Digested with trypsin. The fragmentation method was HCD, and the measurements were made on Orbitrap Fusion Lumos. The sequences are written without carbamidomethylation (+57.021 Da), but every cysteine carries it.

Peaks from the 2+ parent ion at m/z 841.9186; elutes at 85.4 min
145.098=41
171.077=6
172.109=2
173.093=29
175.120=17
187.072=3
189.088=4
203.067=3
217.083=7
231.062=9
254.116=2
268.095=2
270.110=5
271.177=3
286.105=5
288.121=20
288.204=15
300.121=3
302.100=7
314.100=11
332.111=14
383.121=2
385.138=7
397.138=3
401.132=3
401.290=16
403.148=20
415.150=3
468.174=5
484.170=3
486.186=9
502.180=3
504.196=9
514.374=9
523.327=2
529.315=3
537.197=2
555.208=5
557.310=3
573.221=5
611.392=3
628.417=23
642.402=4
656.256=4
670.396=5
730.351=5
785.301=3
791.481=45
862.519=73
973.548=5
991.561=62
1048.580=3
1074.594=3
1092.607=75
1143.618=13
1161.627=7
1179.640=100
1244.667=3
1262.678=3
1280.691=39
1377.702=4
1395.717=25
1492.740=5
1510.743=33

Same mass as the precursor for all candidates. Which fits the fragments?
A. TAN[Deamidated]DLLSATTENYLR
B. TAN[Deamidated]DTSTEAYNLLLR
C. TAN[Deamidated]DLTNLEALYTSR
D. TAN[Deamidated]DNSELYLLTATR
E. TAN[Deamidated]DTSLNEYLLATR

Answer: B

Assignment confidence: almost certain, 99%
Labelled peaks: 175.120: y1 | 288.204: y2 | 401.290: y3 | 514.374: y4 | 628.417: y5 | 791.481: y6 | 862.519: y7 | 991.561: y8 | 1092.607: y9 | 1179.640: y10 | 1280.691: y11 | 1395.717: y12 | 1510.743: y13 | 173.093: b2 | 288.121: b3 | 403.148: b4 | 504.196: b5 | 271.177: y2-NH3 | 611.392: y5-NH3 | 973.548: y8-H2O | 1074.594: y9-H2O | 1161.627: y10-H2O | 1262.678: y11-H2O | 1377.702: y12-H2O | 1492.740: y13-H2O | 270.110: b3-H2O | 385.138: b4-H2O | 486.186: b5-H2O | 573.221: b6-H2O | 145.098: a2 | 171.077: int TS-H2O | 187.072: int AN[Deamidated] | 189.088: int TS | 203.067: int N[Deamidated]D-CO | 217.083: int DT | 231.062: int N[Deamidated]D | 302.100: int AN[Deamidated]D | 314.100: int N[Deamidated]DT-H2O | 332.111: int N[Deamidated]DT